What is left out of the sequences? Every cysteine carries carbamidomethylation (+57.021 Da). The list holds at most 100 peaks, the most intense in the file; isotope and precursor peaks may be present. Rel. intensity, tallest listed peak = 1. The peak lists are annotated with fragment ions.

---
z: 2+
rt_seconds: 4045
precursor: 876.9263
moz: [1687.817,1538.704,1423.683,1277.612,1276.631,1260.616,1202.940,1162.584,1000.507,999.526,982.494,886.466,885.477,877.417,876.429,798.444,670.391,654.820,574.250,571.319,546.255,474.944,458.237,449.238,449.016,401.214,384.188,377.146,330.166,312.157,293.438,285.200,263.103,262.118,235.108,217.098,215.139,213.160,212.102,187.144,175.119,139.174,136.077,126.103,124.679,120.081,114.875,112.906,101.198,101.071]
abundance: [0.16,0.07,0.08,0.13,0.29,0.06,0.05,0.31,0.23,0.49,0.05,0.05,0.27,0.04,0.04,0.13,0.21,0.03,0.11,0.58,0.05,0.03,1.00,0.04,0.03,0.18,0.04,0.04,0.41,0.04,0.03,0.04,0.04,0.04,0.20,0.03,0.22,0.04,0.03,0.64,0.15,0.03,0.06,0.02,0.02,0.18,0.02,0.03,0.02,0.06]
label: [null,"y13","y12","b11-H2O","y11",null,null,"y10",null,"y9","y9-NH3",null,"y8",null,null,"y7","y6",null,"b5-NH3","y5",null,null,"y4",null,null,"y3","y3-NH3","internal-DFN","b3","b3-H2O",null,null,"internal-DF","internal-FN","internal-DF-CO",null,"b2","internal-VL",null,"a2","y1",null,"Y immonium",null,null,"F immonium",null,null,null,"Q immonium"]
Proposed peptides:
- TLDFNYNSQVLGPER | good, 90%
Chemical formula: C77H117N21O26
Matched intensity: 85%
Bond coverage: 12 of 14
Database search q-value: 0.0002
Taxon: Drosophila melanogaster

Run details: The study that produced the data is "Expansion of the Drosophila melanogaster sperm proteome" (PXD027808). Organism of origin: Drosophila melanogaster. Sample details: strain: w1118; material: sperm from seminal vesicles; time: 7 days old; medium: cornmeal medium. For digestion, trypsin was used. Tandem mass spectra were obtained on Q Exactive.